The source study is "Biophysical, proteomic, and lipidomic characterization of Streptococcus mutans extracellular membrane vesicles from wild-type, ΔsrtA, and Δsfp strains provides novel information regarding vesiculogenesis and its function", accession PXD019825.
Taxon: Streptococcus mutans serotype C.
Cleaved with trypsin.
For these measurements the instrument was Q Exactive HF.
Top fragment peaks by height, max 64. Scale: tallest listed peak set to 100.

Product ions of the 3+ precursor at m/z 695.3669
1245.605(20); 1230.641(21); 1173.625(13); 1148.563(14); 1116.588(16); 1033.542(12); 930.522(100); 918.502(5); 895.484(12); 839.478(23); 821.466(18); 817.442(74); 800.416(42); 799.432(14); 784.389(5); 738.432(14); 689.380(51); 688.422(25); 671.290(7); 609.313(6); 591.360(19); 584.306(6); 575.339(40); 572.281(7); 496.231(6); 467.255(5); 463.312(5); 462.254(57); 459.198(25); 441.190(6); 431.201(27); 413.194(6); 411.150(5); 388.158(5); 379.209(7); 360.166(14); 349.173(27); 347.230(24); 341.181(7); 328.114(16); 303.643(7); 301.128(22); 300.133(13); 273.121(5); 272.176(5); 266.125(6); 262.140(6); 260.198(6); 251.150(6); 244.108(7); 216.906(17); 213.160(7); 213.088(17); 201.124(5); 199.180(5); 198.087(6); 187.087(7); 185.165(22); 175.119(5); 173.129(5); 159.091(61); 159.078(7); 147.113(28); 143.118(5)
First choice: IVIHQFTPDDTELILSDK
ID confidence: 99%
Formula: C94H150N22O31
Theoretical neutral mass: 2083.0837 Da
Precursor error: -2.3 ppm
Intensity explained: 34%
Cleavages seen: 13 of 17
Protein match: Nucleoid-associated protein (IGS65_002840, A0AAX1K402)
Position in protein: 9-26
Taxon: Streptococcus mutans
Observed mass: 2083.079 Da
Residues the ladder does not order: I1-V2, I3-Q5, T11-E12
Identified fragments: 147.11 is y1 | 262.14 is y2 | 349.17 is y3 | 462.25 is y4 | 575.34 is y5 | 688.42 is y6 | 918.50 is y8 | 1033.54 is y9 | 1148.56 is y10 | 1245.61 is y11 | 213.16 is b2 | 591.36 is b5 | 738.43 is b6 | 839.48 is b7 | 821.47 is b7-18 | 185.17 is a2 | 328.11 is int PDD | 379.21 is int IHQ | 413.19 is int HQF | 671.29 is int PDDTEL